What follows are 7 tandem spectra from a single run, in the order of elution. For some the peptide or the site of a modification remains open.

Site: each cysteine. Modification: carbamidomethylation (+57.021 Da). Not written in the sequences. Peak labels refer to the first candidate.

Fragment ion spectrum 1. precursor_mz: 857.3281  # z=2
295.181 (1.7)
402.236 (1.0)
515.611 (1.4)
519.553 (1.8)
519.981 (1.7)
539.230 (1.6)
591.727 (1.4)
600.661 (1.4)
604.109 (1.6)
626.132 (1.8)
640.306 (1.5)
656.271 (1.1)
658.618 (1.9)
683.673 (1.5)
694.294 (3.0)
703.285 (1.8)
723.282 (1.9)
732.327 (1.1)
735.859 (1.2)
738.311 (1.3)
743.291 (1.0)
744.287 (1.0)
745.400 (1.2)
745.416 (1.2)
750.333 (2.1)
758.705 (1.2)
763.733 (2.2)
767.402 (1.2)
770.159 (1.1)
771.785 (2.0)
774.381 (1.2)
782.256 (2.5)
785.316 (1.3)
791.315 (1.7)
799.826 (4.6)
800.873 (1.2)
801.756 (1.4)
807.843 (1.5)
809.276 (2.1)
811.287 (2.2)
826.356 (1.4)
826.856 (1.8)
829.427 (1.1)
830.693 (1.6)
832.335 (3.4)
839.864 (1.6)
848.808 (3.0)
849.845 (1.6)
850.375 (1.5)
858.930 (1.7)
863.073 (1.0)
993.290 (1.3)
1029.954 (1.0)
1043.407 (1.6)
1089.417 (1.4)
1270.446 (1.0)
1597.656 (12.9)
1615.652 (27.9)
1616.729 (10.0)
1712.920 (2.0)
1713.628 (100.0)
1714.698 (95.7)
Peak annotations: 703.285 -> b6; 832.335 -> b7; 402.236 -> y4-H3PO4; 656.271 -> y6-H3PO4; 848.808 -> precursor-NH3++; 1713.628 -> precursor
Proposed peptide: NDKSEEEQS(+79.97)SS(+79.97)SVK
Confidence: 25%
Other contenders: NDKSEEEQS(+79.97)SSS(+79.97)VK, 25%; NDKSEEEQSS(+79.97)SS(+79.97)VK, 15%; NDKSEEEQSS(+79.97)S(+79.97)SVK, 15%

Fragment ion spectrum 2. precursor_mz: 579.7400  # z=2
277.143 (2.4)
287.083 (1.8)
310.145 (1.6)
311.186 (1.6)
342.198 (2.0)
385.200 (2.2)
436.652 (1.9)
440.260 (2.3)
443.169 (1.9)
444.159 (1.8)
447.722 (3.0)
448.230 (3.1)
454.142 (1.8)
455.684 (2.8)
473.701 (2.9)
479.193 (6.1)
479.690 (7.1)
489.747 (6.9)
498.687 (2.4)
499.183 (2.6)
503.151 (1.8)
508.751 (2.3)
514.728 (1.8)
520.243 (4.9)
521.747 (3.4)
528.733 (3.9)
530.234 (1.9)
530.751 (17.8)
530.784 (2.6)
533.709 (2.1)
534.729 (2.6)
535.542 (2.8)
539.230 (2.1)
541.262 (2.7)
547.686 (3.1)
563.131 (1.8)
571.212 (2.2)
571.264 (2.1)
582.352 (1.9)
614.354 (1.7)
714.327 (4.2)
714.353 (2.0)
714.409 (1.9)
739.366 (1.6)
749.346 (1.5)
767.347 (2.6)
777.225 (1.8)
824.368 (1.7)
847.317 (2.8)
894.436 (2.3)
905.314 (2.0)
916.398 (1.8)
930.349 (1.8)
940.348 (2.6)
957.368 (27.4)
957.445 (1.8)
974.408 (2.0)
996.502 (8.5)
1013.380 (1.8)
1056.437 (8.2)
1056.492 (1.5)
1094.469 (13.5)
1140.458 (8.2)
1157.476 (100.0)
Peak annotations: 520.243 -> y4; 905.314 -> y7; 385.200 -> b3; 444.159 -> y7-H2O++; 541.262 -> b5-H3PO4; 767.347 -> b7-H3PO4; 847.317 -> b7-H2O; 530.751 -> precursor-H3PO4++
Proposed peptide: RPMSS(+79.97)PEM(+15.99)K
Confidence: 70%
Other contenders: RPMS(+79.97)SPEM(+15.99)K, 20%

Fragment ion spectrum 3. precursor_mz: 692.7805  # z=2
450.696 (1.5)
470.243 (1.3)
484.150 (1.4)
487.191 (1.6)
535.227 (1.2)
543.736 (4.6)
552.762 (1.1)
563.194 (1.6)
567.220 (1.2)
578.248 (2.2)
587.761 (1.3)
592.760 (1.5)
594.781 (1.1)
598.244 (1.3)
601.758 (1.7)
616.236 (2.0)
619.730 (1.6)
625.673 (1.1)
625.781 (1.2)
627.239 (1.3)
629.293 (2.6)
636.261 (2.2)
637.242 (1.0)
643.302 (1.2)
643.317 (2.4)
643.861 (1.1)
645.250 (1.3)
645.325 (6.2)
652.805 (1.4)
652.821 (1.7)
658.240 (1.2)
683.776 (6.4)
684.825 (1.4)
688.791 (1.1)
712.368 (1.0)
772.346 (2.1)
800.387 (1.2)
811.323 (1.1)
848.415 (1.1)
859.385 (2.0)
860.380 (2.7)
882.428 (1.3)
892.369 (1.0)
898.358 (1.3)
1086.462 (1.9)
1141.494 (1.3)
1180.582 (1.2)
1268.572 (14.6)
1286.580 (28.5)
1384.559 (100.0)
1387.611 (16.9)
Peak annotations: 487.191 -> y3; 616.236 -> y4; 772.346 -> y5; 859.385 -> y6; 898.358 -> b8; 619.730 -> b10++; 1086.462 -> y9-H3PO4; 543.736 -> y9-H3PO4++; 627.239 -> y10-H2O++; 800.387 -> b8-H3PO4; 683.776 -> precursor-H2O++; 1384.559 -> precursor
Proposed peptide: LSS(+79.97)SASREPY(+79.97)K
Confidence: 45%
Other contenders: LSSS(+79.97)ASREPY(+79.97)K, 30%; LSSSAS(+79.97)REPY(+79.97)K, 15%

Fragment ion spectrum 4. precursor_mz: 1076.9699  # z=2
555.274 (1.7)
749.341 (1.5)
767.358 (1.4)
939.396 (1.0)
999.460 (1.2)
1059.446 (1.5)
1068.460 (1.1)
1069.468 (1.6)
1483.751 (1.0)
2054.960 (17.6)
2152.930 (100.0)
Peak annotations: 749.341 -> y6; 555.274 -> b5; 767.358 -> b7; 939.396 -> b16++; 1068.460 -> precursor-NH3++; 2152.930 -> precursor
Proposed peptide: SQEPIPDDQKVS(+79.97)DDDKEK
Confidence: 60%

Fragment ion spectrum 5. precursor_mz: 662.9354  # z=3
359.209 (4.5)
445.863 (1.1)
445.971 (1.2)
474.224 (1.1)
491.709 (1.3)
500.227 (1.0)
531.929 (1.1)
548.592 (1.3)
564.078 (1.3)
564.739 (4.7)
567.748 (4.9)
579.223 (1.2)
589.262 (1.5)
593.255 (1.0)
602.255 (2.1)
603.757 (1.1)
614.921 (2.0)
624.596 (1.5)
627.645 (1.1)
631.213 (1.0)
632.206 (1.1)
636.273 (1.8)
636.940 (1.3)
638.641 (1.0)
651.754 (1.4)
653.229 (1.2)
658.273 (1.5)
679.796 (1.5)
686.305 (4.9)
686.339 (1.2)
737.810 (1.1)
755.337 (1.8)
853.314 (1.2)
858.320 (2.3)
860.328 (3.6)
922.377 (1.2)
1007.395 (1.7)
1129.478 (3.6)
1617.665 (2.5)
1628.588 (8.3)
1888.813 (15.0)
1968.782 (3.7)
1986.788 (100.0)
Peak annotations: 359.209 -> y3; 474.224 -> y4; 589.262 -> y5; 686.305 -> y6; 853.314 -> y7; 564.739 -> y9++; 614.921 -> y14+++; 631.213 -> b5; 567.748 -> b9++; 1628.588 -> b13; 755.337 -> y7-H3PO4; 602.255 -> b10-H3PO4++; 1986.788 -> precursor
Proposed peptide: SGKY(+79.97)DLDFKS(+79.97)PDDPSR
Confidence: 75%
Other contenders: S(+79.97)GKYDLDFKS(+79.97)PDDPSR, 15%

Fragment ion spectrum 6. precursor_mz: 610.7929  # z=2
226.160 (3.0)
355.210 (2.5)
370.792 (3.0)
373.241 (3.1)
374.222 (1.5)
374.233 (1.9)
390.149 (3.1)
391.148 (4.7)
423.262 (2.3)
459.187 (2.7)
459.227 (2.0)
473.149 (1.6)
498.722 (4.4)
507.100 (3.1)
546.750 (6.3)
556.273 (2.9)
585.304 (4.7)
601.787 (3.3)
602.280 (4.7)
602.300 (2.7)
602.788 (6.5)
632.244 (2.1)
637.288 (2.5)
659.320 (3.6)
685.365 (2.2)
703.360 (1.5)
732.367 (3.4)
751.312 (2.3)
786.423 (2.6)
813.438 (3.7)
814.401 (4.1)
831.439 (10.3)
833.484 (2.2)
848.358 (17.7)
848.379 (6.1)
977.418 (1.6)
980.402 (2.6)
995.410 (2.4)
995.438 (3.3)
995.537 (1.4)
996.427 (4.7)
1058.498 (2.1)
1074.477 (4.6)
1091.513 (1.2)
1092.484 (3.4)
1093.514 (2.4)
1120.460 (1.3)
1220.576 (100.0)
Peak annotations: 390.149 -> y2; 751.312 -> y5; 848.358 -> y6; 995.438 -> y7; 1092.484 -> y8; 546.750 -> y8++; 226.160 -> b2; 585.304 -> b5; 732.367 -> b6; 831.439 -> b7; 1074.477 -> b8; 977.418 -> y7-H2O; 355.210 -> b3-H2O; 813.438 -> b7-H2O; 814.401 -> b7-NH3; 601.787 -> precursor-H2O++; 602.280 -> precursor-NH3++; 1220.576 -> precursor; 459.227 -> int(PDFV)
Proposed peptide: KPFPDFVY(+79.97)K
Confidence: 99%

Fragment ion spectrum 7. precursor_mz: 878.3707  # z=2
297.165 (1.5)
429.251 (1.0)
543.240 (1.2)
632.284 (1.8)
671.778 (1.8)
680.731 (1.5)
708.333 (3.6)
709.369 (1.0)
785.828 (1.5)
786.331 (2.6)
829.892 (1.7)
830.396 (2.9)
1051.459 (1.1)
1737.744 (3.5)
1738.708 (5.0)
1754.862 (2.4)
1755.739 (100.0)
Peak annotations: 708.333 -> y5; 671.778 -> y9++; 785.828 -> y11++; 543.240 -> b5; 1755.739 -> precursor; 786.331 -> y11++ M+1
Proposed peptide: NAVEEY(+79.97)VYDFRDR
Confidence: 55%
Other contenders: NAVEEYVY(+79.97)DFRDR, 35%

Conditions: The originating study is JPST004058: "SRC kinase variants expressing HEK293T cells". Source organism: Homo sapiens. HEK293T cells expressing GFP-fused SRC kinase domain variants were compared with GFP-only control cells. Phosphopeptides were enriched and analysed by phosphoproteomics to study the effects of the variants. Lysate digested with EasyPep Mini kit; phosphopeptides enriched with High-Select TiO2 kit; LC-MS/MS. Digestion protease: trypsin.